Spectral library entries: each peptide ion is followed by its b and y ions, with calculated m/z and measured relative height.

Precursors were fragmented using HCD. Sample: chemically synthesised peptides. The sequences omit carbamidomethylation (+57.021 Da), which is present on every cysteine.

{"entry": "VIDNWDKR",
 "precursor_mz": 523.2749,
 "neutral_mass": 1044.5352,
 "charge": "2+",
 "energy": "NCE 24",
 "data": [[213.160, 272, "b2"], [303.214, 545, "y2"], [359.685, 91, "y5^2"], [417.199, 363, "y6^2"], [473.741, 454, "y7^2"], [718.363, 182, "y5"], [743.336, 182, "b6"], [833.390, 999, "y6"]]}

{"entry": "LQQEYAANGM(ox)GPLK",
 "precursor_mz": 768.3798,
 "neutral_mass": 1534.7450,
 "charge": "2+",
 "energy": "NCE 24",
 "data": [[147.113, 120, "y1"], [242.150, 999, "b2"], [357.250, 60, "y3"], [370.208, 350, "b3"], [414.271, 170, "y4"], [437.726, 10, "y9^2"], [499.251, 330, "b4"], [519.258, 30, "y10^2"], [561.307, 50, "y5"], [618.328, 280, "y6"], [647.808, 539, "y12^2"], [662.314, 190, "b5"], [711.838, 140, "y13^2"], [732.371, 410, "y7"], [733.352, 210, "b6"], [803.408, 649, "y8"], [874.445, 739, "y9"], [918.432, 40, "b8"], [975.453, 10, "b9"], [1037.508, 619, "y10"], [1122.488, 30, "b10"], [1166.551, 410, "y11"], [1294.610, 619, "y12"], [1389.647, 40, "b13"]]}

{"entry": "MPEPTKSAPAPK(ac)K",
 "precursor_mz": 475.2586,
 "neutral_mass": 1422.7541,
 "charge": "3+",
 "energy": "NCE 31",
 "data": [[147.113, 120, "y1"], [207.639, 10, "y3^2"], [229.101, 50, "b2"], [291.684, 410, "y5^2"], [317.218, 100, "y2"], [327.203, 200, "y6^2"], [358.143, 150, "b3"], [414.271, 999, "y3"], [421.707, 10, "b8^2"], [434.766, 90, "y8^2"], [485.290, 160, "y9^2"], [533.816, 949, "y10^2"], [556.244, 20, "b5"], [582.361, 639, "y5"], [598.338, 90, "y11^2"], [646.864, 450, "y12^2"], [653.398, 160, "y6"], [684.339, 40, "b6"], [740.430, 250, "y7"], [842.408, 40, "b8"], [868.525, 70, "y8"], [969.573, 60, "y9"], [1066.625, 190, "y10"]]}

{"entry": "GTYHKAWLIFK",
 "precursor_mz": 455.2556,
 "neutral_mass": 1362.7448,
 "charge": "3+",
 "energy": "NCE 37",
 "data": [[147.113, 639, "y1"], [159.076, 160, "b2"], [294.181, 999, "y2"], [407.265, 240, "y3"], [422.709, 40, "b7^2"], [459.199, 90, "b4"], [479.251, 40, "b8^2"], [520.349, 140, "y4"], [521.813, 140, "y8^2"], [587.294, 50, "b5"], [603.345, 20, "y9^2"], [658.331, 70, "b6"], [706.429, 50, "y5"], [777.466, 90, "y6"], [844.410, 40, "b7"], [905.561, 90, "y7"], [957.494, 40, "b8"]]}

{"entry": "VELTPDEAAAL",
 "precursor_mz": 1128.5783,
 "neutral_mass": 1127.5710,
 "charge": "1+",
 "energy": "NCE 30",
 "data": [[229.118, 676, "b2"], [342.202, 353, "b3"], [443.250, 373, "b4"], [540.303, 40, "b5"], [686.336, 999, "y7"], [784.372, 91, "b7"], [787.383, 172, "y8"], [855.409, 151, "b8"], [926.447, 182, "b9"], [997.484, 71, "b10"]]}

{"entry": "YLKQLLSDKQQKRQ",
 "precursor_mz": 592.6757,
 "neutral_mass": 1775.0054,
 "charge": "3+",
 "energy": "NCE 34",
 "data": [[147.076, 225, "y1"], [277.155, 135, "b2"], [303.178, 157, "y2"], [405.250, 34, "b3"], [408.246, 359, "y6^2"], [431.272, 157, "y3"], [465.759, 56, "y7^2"], [509.275, 258, "y8^2"], [533.308, 180, "b4"], [559.331, 337, "y4"], [565.817, 370, "y9^2"], [622.359, 674, "y10^2"], [646.392, 90, "b5"], [686.389, 685, "y11^2"], [687.390, 505, "y5"], [750.436, 999, "y12^2"], [759.476, 22, "b6"], [806.978, 168, "y13^2"], [815.485, 258, "y6"], [846.508, 11, "b7"], [930.512, 101, "y7"], [961.535, 34, "b8"], [1017.544, 337, "y8"], [1130.628, 202, "y9"], [1243.712, 123, "y10"], [1371.770, 22, "y11"]]}

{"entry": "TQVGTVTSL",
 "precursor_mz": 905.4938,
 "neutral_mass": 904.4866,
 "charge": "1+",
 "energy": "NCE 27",
 "data": [[219.134, 51, "y2"], [230.114, 559, "b2"], [320.182, 237, "y3"], [329.182, 423, "b3"], [386.203, 203, "b4"], [419.250, 68, "y4"], [487.251, 576, "b5"], [520.298, 102, "y5"], [577.319, 288, "y6"], [586.320, 999, "b6"], [676.388, 847, "y7"], [687.367, 593, "b7"], [774.399, 254, "b8"], [804.446, 17, "y8"]]}

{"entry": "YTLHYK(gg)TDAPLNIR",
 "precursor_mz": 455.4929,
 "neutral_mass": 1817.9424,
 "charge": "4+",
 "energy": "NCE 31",
 "data": [[175.119, 170, "y1"], [265.118, 70, "b2"], [288.203, 140, "y2"], [306.695, 260, "y5^2"], [342.214, 10, "y6^2"], [402.246, 999, "y3"], [435.547, 30, "b10^3"], [515.261, 50, "b4"], [515.330, 490, "y4"], [568.772, 40, "b8^2"], [604.291, 160, "b9^2"], [612.383, 310, "y5"], [652.817, 30, "b10^2"], [678.325, 60, "b5"], [683.420, 40, "y6"], [721.381, 20, "y11^2"], [798.447, 20, "y7"], [899.495, 20, "y8"], [920.462, 40, "b6"], [1021.510, 30, "b7"]]}

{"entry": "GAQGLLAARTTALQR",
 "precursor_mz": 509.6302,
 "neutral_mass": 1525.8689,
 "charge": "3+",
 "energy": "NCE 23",
 "data": [[129.066, 80, "b2"], [257.124, 70, "b3"], [314.146, 30, "b4"], [423.251, 20, "y7^2"], [427.230, 40, "b5"], [458.770, 110, "y8^2"], [487.299, 20, "y4"], [494.288, 270, "y9^2"], [540.314, 20, "b6"], [550.830, 400, "y10^2"], [607.372, 140, "y11^2"], [635.883, 999, "y12^2"], [689.394, 20, "y6"], [699.912, 320, "y13^2"]]}